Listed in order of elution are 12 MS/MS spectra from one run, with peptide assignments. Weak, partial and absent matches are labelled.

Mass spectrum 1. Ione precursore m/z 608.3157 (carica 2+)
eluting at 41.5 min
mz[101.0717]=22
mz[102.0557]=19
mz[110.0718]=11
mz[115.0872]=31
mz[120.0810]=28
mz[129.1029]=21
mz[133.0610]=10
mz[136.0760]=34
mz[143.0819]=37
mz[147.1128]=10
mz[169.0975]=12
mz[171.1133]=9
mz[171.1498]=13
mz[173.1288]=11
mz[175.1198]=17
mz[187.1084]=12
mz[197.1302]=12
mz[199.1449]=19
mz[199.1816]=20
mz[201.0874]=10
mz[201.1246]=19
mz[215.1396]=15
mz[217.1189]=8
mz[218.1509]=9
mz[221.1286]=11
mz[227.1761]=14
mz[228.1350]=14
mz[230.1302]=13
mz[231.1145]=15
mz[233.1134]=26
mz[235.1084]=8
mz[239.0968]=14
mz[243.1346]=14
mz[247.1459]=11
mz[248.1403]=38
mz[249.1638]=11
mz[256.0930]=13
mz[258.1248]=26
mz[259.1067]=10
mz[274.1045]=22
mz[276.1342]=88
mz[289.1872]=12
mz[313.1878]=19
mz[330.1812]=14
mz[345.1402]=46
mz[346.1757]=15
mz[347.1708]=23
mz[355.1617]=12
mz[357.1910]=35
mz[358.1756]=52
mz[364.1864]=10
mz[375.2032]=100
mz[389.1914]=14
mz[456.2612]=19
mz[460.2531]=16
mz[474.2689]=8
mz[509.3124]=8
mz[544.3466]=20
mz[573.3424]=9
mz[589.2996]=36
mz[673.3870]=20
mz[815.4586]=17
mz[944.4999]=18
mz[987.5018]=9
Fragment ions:
y1+ +K: 147.1128
y2+ +A: 218.1509
y3+ +A: 289.1872
y6+ +GVV: 544.3466
y7+ +E: 673.3870
y10+ +GDV: 944.4999
b2+ +AA: 143.0819
y1-H2O+: 129.1029
y2-NH3+: 201.1246
a2+: 115.0872
E immonium: 102.0557
Top hit: AAEGDVEGVVAAK [90%]
Precursor error: +2.1 ppm | Measured neutral mass: 1214.617 Da

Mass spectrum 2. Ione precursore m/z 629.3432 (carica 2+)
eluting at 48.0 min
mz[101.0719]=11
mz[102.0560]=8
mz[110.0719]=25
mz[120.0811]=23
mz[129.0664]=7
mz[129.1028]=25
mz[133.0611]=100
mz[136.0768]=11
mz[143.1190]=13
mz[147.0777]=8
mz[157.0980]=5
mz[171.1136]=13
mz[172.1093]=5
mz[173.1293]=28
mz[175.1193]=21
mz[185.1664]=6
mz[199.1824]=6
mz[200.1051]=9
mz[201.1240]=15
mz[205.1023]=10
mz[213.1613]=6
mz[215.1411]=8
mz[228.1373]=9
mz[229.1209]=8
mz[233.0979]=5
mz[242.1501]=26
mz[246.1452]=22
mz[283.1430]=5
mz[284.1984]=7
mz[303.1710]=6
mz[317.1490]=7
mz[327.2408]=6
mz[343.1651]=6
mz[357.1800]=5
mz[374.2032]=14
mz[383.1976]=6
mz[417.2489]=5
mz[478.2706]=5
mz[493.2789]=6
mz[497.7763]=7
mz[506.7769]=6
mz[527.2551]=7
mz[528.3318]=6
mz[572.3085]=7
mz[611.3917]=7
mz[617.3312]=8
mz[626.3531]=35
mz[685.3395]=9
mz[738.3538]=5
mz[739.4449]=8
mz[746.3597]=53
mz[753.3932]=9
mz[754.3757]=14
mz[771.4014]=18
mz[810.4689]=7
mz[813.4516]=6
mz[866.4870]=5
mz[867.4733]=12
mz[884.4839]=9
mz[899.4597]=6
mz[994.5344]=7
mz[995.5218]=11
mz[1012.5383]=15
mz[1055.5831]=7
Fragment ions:
y1+ +N: 133.0611
y2+ +L: 246.1452
y3+ +G: 303.1710
y4+ +A: 374.2032
b2+ +QA: 200.1051
b8+: 771.4014
b9+ +I: 884.4839
b10++ +A: 478.2706
b11+ +G: 1012.5383
b11++: 506.7769
y2-NH3+: 229.1209
y4-NH3+: 357.1800
y7-NH3+: 626.3531
b3-H2O+: 283.1430
b5-NH3+: 527.2551
b8-H2O+: 753.3932
b8-NH3+: 754.3757
b9-H2O+: 866.4870
b9-NH3+: 867.4733
b11-H2O+: 994.5344
b11-NH3+: 995.5218
b11-H2O++: 497.7763
a1+: 101.0719
a2+: 172.1093
internal AG: 129.0664
internal GV-CO: 129.1028
internal GL-CO: 143.1190
internal GV: 157.0980
internal GL: 171.1136
internal VI-CO: 185.1664
internal VI: 213.1613
internal IAG: 242.1501
internal VIA: 284.1984
Top hit: QATKDAGVIAGLN [99%]
Precursor error: -0.5 ppm | Measured neutral mass: 1256.672 Da

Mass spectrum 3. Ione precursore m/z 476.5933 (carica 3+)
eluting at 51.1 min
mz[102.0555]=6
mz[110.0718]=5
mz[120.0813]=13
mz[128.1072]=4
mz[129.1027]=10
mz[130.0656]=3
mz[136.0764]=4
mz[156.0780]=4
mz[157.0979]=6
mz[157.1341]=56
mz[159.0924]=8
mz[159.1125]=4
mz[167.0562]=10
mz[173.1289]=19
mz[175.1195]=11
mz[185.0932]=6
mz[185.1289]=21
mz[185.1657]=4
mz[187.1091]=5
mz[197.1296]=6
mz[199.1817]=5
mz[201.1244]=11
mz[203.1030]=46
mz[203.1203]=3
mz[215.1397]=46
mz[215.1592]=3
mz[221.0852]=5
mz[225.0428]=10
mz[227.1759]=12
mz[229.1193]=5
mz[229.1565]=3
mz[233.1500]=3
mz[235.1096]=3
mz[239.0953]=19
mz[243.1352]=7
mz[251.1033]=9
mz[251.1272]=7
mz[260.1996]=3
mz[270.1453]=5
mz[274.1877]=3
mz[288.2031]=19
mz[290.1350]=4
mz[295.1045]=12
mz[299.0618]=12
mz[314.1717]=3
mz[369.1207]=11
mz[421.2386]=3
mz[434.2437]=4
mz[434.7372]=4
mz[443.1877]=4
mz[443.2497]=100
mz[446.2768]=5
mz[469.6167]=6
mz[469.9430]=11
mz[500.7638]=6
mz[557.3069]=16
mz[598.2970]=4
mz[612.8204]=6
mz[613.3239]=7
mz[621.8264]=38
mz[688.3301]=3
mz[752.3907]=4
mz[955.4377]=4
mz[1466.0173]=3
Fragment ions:
y1+ +R: 175.1195
y2+ +I: 288.2031
y7++: 443.2497
y8++ +D: 500.7638
y9++ +I: 557.3069
y10++ +E: 621.8264
b2+ +AL: 185.1289
b3+ +E: 314.1717
y7-H2O++: 434.2437
y7-NH3++: 434.7372
y10-H2O++: 612.8204
a2+: 157.1341
internal ID-CO: 201.1244
internal LE-CO: 215.1397
internal ID: 229.1193
internal LE: 243.1352
internal PTNRE: 598.2970
E immonium: 102.0555
y10-H2O++ 13C: 613.3239
Top hit: ALEIDPTNREIR via the M+1 peak [99%]
Measured neutral mass: 1426.758 Da (M+1 peak)

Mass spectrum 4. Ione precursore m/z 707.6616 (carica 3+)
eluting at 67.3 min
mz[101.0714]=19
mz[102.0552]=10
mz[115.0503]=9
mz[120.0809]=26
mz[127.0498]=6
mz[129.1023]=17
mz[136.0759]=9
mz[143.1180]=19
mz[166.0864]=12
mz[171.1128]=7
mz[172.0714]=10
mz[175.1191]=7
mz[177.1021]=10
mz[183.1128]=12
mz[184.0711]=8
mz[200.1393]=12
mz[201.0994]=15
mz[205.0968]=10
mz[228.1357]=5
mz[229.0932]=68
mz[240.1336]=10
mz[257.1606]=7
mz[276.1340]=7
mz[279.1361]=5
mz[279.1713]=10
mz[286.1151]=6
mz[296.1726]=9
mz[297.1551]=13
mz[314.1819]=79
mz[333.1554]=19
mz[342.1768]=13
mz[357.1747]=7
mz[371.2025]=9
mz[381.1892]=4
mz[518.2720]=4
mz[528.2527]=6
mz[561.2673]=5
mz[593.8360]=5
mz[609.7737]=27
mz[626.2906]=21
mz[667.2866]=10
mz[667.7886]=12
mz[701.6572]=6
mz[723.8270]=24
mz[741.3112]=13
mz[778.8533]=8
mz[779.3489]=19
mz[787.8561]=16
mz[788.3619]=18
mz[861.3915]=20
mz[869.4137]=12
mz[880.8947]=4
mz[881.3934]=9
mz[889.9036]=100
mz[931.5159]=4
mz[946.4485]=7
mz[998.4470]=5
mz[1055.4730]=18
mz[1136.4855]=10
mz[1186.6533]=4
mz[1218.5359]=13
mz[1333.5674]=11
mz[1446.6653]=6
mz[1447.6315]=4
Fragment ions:
y1+ +R: 175.1191
y5+: 626.2906
y6+ +D: 741.3112
y7+ +K: 869.4137
y8+ +E: 998.4470
y9+ +G: 1055.4730
y10+ +Y: 1218.5359
y10++: 609.7737
y11+ +D: 1333.5674
y11++: 667.2866
y12+ +L: 1446.6653
y12++: 723.8270
y13++ +Q: 787.8561
y14++ +F: 861.3915
y15++ +G: 889.9036
y16++ +I: 946.4485
b2+ +GG: 115.0503
b3+ +G: 172.0714
b4+ +G: 229.0932
b5+ +I: 342.1768
y13-H2O++: 778.8533
y13-NH3++: 779.3489
y15-H2O++: 880.8947
y15-NH3++: 881.3934
b6-H2O+: 381.1892
b7-H2O+: 528.2527
a4+: 201.0994
a5+: 314.1819
precursor-NH3+++: 701.6572
internal GI-CO: 143.1180
internal GI: 171.1128
internal GF-CO: 177.1021
internal GF: 205.0968
internal GGI: 228.1357
internal FQ: 276.1340
internal GFQ: 333.1554
internal QLD: 357.1747
Q immonium: 101.0714
E immonium: 102.0552
F immonium: 120.0809
Y immonium: 136.0759
y11++ 13C: 667.7886
y13++ 13C: 788.3619
Top hit: GGGGIGFQLDYGEKDSSYNR via the M+1 peak [99%]
Measured neutral mass: 2119.963 Da (M+1 peak)

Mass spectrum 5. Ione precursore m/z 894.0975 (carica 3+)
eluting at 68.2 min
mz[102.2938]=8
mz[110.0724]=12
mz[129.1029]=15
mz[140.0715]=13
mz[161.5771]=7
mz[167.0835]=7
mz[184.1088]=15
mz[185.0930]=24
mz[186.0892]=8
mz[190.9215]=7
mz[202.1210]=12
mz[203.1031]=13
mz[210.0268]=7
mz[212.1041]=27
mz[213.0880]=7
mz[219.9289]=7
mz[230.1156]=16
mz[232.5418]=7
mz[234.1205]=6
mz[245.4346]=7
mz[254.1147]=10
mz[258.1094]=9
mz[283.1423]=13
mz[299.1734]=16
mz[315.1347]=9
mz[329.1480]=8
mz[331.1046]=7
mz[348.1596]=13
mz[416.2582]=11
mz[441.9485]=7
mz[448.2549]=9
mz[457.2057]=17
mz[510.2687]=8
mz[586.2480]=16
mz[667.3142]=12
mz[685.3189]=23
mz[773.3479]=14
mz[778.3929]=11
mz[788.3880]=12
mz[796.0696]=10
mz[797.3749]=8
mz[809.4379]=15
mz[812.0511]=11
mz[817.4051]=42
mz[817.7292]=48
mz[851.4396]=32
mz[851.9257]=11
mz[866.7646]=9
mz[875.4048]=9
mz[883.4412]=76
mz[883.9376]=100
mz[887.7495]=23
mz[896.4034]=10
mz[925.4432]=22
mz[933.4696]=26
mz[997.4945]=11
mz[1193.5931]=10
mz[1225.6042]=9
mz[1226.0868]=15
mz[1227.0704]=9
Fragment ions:
y4+: 416.2582
y7+ +NEE: 788.3880
y8+ +H: 925.4432
y16++: 883.4412
y18++ +EV: 997.4945
y23++: 1225.6042
b2+ +QT: 230.1156
y16-CH4SO++: 851.4396
y23-CH4SO++: 1193.5931
b2-H2O+: 212.1041
b2-NH3+: 213.0880
b9-H2O+: 896.4034
a2+: 202.1210
a3+: 299.1734
precursor-H2O+++: 887.7495
internal PNA: 283.1423
internal PSSG: 329.1480
internal PSSGQ: 457.2057
internal PNALN: 510.2687
internal PSSGQE: 586.2480
H immonium: 110.0724
y16++ 13C: 883.9376
Top hit: QTPSSGQEVPNALNAM[+15.9949]LHNEEVAAR via the M+1 peak [60%]; QTPSSGQEVPNALN[+0.9840]AM[+15.9949]LHNEEVAAR [15%]; QTPSSGQEVPN[+0.9840]ALNAM[+15.9949]LHNEEVAAR [10%]
Deamidation and a 13C precursor both add about 1 Da.
Measured neutral mass: 2679.271 Da (M+1 peak)

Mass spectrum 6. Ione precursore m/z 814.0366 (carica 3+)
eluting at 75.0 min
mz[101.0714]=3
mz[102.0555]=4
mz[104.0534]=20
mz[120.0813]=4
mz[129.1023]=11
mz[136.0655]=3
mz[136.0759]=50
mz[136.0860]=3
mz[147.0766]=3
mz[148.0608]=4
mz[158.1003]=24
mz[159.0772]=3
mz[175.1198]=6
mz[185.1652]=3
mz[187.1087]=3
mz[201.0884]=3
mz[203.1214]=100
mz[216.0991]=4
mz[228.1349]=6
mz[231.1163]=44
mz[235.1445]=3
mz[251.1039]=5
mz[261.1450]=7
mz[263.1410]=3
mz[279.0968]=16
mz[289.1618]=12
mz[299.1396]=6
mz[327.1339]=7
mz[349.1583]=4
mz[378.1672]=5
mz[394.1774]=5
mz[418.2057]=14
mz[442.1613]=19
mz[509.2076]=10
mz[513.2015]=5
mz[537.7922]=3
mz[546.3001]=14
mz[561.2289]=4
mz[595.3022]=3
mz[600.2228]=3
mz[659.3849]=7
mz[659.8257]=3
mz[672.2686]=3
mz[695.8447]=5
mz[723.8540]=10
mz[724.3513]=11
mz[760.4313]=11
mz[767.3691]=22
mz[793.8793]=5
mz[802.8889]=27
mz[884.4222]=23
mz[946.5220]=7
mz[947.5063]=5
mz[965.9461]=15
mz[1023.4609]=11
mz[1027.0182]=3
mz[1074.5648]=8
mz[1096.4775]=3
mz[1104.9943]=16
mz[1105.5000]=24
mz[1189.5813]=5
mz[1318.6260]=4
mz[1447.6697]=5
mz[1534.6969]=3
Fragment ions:
y1+ +R: 175.1198
y2+ +N: 289.1618
y3+ +E: 418.2057
y4+ +K: 546.3001
y5+ +L: 659.3849
y6+ +T: 760.4313
y7+ +W: 946.5220
y8+ +Q: 1074.5648
y8++: 537.7922
y9+ +D: 1189.5813
y9++: 595.3022
y10+ +E: 1318.6260
y10++: 659.8257
y12++ +GA: 723.8540
y13++ +S: 767.3691
y14++ +A: 802.8889
y15++ +Y: 884.4222
y16++ +Y: 965.9461
y17++ +D: 1023.4609
y18++ +Y: 1104.9943
b2+ +MV: 231.1163
b3+ +Y: 394.1774
b4+ +D: 509.2076
b5+ +Y: 672.2686
y14-H2O++: 793.8793
y18-NH3++: 1096.4775
a2+: 203.1214
internal AS: 159.0772
internal AE: 201.0884
internal ASG: 216.0991
internal VY-CO: 235.1445
internal YD-CO: 251.1039
internal VY: 263.1410
internal YD: 279.0968
internal YY-CO: 299.1396
internal YY: 327.1339
internal VYD: 378.1672
internal YDY: 442.1613
internal DYYA: 513.2015
Q immonium: 101.0714
E immonium: 102.0555
M immonium: 104.0534
Y immonium: 136.0759
y12++ 13C: 724.3513
y18++ 13C: 1105.5000
Top hit: MVYDYYASGAEDQWTLKENR via the M+1 peak [99%]
Measured neutral mass: 2439.088 Da (M+1 peak)

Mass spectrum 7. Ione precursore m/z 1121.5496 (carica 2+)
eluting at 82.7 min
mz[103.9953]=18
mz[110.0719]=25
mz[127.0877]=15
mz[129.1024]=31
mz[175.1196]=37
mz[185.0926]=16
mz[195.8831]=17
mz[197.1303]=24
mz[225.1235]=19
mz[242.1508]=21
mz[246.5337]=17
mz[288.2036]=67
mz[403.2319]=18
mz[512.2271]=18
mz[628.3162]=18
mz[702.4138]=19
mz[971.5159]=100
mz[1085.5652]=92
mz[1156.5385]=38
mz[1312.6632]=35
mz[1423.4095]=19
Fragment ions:
y1+ +R: 175.1196
y2+ +L: 288.2036
y3+ +D: 403.2319
y6+ +SVL: 702.4138
y9+ +PGD: 971.5159
y10+ +N: 1085.5652
b11+: 1156.5385
a2+: 127.0877
internal PS: 185.0926
internal LQ: 242.1508
Top hit: GPSGEQMELQVNPGDSVLDLR via the M+1 peak [90%]
Measured neutral mass: 2241.085 Da (M+1 peak)

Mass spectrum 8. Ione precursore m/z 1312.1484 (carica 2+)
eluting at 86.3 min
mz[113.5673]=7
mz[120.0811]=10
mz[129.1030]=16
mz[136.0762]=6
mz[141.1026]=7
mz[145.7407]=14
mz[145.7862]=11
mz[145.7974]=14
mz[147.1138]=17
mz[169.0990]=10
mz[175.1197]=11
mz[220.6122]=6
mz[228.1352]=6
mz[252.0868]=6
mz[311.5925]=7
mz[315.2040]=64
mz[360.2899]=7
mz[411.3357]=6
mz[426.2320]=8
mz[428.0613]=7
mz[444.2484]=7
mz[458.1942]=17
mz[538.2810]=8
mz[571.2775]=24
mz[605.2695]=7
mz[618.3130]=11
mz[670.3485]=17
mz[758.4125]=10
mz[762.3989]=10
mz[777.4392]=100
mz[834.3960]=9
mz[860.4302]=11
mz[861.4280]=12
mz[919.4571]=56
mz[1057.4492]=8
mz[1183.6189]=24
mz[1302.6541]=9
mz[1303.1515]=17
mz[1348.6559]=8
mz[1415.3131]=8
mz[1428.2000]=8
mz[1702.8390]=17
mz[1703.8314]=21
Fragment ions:
y1+ +K: 147.1138
y3+ +PA: 315.2040
y4+ +E: 444.2484
y6+ +SS: 618.3130
y9+ +PGF: 919.4571
b8+: 860.4302
b16+: 1702.8390
y1-H2O+: 129.1030
F immonium: 120.0811
b8+ 13C: 861.4280
b16+ 13C: 1703.8314
Top hit: RTPFAASEPAGFDELLPGFSSEPAK via the M+2 peak [90%]
Measured neutral mass: 2622.282 Da (M+2 peak)

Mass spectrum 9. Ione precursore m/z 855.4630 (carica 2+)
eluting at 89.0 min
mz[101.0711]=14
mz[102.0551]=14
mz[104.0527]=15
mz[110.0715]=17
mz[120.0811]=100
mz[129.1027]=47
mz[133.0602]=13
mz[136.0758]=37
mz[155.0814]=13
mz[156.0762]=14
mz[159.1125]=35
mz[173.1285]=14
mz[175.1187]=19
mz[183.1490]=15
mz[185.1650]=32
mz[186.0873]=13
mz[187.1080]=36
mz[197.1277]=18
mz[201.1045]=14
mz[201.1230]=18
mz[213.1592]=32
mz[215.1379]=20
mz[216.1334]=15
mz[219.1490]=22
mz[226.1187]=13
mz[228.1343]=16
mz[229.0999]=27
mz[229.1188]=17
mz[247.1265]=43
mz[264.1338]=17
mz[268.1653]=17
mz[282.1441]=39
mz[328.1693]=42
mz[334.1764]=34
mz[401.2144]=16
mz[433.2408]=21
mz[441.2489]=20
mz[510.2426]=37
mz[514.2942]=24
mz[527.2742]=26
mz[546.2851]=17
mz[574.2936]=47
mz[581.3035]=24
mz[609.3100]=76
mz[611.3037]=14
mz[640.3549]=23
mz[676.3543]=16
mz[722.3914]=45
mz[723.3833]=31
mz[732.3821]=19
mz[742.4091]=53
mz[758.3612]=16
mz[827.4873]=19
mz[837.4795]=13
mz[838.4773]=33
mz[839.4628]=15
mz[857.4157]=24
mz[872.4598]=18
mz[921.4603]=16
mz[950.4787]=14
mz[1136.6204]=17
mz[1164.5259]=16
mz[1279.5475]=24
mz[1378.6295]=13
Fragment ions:
y2+ +LD: 247.1265
y5+ +PMV: 574.2936
y7+ +PS: 758.3612
b2+ +SK: 216.1334
b4+ +NA: 401.2144
b5+ +L: 514.2942
b7+ +DL: 742.4091
b11+: 1136.6204
b14++ +PMV: 732.3821
y2-H2O+: 229.1188
y9-H2O+: 950.4787
b6-H2O+: 611.3037
b8-H2O+: 837.4795
b8-NH3+: 838.4773
b14-H2O++: 723.3833
internal PPS-H2O: 264.1338
internal PPS: 282.1441
internal PMV: 328.1693
internal PMVL: 441.2489
M immonium: 104.0527
Top hit: SKNALDLLPPSPMVLD [80%]
Measured neutral mass: 1708.911 Da

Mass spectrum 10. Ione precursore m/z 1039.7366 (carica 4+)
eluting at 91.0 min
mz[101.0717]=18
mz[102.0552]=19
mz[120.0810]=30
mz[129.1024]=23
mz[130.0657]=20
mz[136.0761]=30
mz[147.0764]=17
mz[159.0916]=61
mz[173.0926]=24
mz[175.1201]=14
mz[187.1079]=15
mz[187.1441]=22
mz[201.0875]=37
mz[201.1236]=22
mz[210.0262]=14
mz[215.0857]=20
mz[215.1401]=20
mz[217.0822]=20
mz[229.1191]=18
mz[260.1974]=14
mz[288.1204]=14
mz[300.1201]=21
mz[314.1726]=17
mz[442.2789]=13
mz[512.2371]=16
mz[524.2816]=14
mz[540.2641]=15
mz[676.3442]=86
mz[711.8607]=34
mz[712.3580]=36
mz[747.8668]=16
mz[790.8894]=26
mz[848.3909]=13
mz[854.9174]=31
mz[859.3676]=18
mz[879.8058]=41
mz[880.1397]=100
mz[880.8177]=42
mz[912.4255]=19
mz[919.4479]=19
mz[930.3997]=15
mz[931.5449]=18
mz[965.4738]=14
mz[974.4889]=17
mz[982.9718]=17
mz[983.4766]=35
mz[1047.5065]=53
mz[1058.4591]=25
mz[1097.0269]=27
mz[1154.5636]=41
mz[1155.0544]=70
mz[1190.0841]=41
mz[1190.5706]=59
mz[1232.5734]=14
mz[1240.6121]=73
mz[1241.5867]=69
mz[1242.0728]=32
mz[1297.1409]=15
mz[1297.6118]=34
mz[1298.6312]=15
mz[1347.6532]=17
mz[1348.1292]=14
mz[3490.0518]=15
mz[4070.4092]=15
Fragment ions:
y1+ +R: 175.1201
y4+ +VYS: 524.2816
y11++: 676.3442
y12++ +A: 711.8607
y14++ +SA: 790.8894
y15++ +Q: 854.9174
y17++ +QQ: 982.9718
y18++ +E: 1047.5065
y19++ +V: 1097.0269
y20++ +D: 1154.5636
y21++ +A: 1190.0841
y22++ +T: 1240.6121
y23++ +I: 1297.1409
y24++ +T: 1347.6532
b2+ +EA: 201.0875
b3+ +L: 314.1726
b8+: 859.3676
b9+ +A: 930.3997
b10+ +Q: 1058.4591
b5-H2O+: 512.2371
a1+: 102.0552
a2+: 173.0926
internal TI-CO: 187.1441
internal LS: 201.1236
internal TI: 215.1401
internal SE: 217.0822
internal VE: 229.1191
internal TAD: 288.1204
Q immonium: 101.0717
F immonium: 120.0810
Y immonium: 136.0761
W immonium: 159.0916
y12++ 13C: 712.3580
y17++ 13C: 983.4766
Top hit: EALSEEEAAQWSETITADVEQQQSAAPQRPFSDVYSR via the M+2 peak [98%]
Measured neutral mass: 4154.917 Da (M+2 peak)

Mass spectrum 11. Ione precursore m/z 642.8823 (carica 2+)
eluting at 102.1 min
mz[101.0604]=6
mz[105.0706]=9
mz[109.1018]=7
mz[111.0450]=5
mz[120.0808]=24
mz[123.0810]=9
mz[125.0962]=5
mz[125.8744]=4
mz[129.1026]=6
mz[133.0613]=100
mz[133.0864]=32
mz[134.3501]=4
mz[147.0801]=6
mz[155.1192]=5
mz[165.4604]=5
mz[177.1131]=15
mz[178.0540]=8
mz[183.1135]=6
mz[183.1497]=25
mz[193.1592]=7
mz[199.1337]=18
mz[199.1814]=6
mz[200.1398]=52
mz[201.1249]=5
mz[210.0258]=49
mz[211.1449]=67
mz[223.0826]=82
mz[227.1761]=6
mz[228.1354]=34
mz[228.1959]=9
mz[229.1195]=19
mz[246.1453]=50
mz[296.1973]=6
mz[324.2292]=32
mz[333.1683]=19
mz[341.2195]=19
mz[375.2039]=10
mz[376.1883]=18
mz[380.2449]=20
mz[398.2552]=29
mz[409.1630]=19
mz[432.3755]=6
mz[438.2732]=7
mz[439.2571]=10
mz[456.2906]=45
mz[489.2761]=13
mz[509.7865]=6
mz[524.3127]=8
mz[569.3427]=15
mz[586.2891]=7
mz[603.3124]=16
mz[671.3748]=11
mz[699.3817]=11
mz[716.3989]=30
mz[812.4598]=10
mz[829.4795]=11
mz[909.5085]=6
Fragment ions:
y1+ +N: 133.0613
y2+ +I: 246.1453
b2+ +NL: 228.1354
b3+ +I: 341.2195
b6+ +DLF: 716.3989
b7+ +I: 829.4795
y2-NH3+: 229.1195
y4-H2O+: 438.2732
y4-NH3+: 439.2571
b7-NH3+: 812.4598
b8-NH3+: 909.5085
a2+: 200.1398
internal IPL: 324.2292
internal DLF: 376.1883
internal IDLF: 489.2761
F immonium: 120.0808
Top hit: NLIDLFIPLIN [95%]
Precursor error: +0.9 ppm | Measured neutral mass: 1283.750 Da

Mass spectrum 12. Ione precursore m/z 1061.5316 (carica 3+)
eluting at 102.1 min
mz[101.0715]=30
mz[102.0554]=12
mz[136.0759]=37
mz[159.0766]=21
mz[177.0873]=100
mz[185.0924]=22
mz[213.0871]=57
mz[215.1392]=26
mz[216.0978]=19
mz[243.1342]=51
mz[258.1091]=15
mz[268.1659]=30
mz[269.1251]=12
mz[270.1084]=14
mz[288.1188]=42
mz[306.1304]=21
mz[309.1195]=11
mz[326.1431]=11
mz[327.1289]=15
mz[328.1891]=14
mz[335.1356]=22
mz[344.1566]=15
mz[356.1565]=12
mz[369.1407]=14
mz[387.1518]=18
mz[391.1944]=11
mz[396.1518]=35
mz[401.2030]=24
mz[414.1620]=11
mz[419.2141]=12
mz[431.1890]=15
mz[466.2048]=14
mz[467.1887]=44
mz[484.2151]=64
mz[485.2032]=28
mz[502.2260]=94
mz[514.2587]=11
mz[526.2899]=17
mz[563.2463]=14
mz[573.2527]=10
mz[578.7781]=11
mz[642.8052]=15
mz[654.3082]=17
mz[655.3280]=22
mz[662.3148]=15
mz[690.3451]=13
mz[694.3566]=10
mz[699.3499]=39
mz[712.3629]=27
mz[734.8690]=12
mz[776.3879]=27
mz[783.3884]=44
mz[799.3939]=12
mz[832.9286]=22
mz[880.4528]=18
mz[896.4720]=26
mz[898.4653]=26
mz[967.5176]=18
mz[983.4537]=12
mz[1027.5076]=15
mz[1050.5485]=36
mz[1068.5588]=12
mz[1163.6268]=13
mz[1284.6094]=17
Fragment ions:
y2+ +TG: 177.0873
y3+ +E: 306.1304
y4+ +L: 419.2141
b2+ +QS: 216.0978
b3+ +Q: 344.1566
b4+ +S: 431.1890
b5+ +A: 502.2260
b7+ +PL: 712.3629
b8+ +S: 799.3939
b9+ +V: 898.4653
b10+ +E: 1027.5076
b12+ +EQ: 1284.6094
y2-H2O+: 159.0766
y3-H2O+: 288.1188
y4-H2O+: 401.2030
b3-H2O+: 326.1431
b3-NH3+: 327.1289
b4-NH3+: 414.1620
b5-H2O+: 484.2151
b5-NH3+: 485.2032
b7-H2O+: 694.3566
b9-H2O+: 880.4528
a1+: 101.0715
internal TI: 215.1392
internal LE: 243.1342
internal EQ: 258.1091
internal LDV: 328.1891
internal NGY: 335.1356
internal EEQ-H2O: 369.1407
internal EEQ: 387.1518
internal PLSVE: 526.2899
internal PLSVEE: 655.3280
E immonium: 102.0554
Y immonium: 136.0759
Top hit: QSQSAPLSVEEQIATIYTGVNGYLDVLETG [90%]
Precursor error: +2.0 ppm | Measured neutral mass: 3181.573 Da

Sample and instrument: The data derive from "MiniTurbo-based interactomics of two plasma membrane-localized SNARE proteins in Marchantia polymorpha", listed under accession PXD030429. Sample from Marchantia polymorpha. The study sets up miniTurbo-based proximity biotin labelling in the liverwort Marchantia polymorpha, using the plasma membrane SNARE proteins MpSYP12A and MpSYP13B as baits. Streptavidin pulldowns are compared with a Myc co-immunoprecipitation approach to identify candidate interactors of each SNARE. Proteolysis was carried out with trypsin. The measurements used Q Exactive as the mass spectrometer and HCD for fragmentation.